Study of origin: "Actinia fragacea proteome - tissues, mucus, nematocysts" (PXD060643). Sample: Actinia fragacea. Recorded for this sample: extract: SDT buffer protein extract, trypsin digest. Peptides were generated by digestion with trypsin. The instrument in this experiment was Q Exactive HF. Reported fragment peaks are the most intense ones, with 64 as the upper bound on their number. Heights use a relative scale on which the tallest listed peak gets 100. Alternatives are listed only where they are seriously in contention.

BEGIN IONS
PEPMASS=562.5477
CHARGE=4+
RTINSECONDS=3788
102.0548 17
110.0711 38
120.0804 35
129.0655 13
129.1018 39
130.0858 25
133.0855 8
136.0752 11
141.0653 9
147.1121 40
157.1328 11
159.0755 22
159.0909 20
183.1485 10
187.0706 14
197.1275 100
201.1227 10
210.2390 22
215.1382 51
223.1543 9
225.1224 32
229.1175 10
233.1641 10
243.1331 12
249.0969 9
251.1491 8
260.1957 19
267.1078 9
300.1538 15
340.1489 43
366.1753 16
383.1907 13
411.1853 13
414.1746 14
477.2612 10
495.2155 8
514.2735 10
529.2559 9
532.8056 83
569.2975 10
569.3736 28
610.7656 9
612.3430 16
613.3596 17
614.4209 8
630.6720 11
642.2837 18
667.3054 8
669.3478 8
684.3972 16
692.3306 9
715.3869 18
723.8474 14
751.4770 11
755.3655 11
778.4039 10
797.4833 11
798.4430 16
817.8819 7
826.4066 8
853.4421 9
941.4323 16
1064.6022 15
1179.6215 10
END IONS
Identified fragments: 532.8056 = y9²⁺, 215.1382 = a2, 340.1489 = b3-H2O, 147.1121 = y1, 129.1018 = y1-H2O, 110.0711 = H immonium, 120.0804 = F immonium, 225.1224 = b2-H2O, 130.0858 = y1-NH3, 159.0755 = int. DA-CO, 260.1957 = y2, 715.3869 = y12²⁺, 102.0548 = a1, 366.1753 = int. HID, 1064.6022 = y9, 300.1538 = int. LDA, 187.0706 = int. DA, 414.1746 = int. FEH, 411.1853 = b4-H2O, 243.1331 = b2, 630.6720 = y16³⁺, 751.4770 = y6, 569.2975 = y14³⁺, 477.2612 = y12³⁺, 201.1227 = int. LD-CO, 229.1175 = int. LD, 1179.6215 = y10, 692.3306 = int. PSEHQL, 249.0969 = int. EH-H2O, 267.1078 = int. EH, 223.1543 = int. HI-CO, 853.4421 = y14²⁺, 495.2155 = int. EHID, 614.4209 = y5, 251.1491 = int. HI
Candidates, best first: {"ELDALFEHIDPSEHQLILK": 0.99}
Elemental formula: C102H159N25O32 | Monoisotopic mass: 2246.1583 Da | Bond coverage: 10 of 18 | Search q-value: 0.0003 | Precursor neutral mass: 2246.162 Da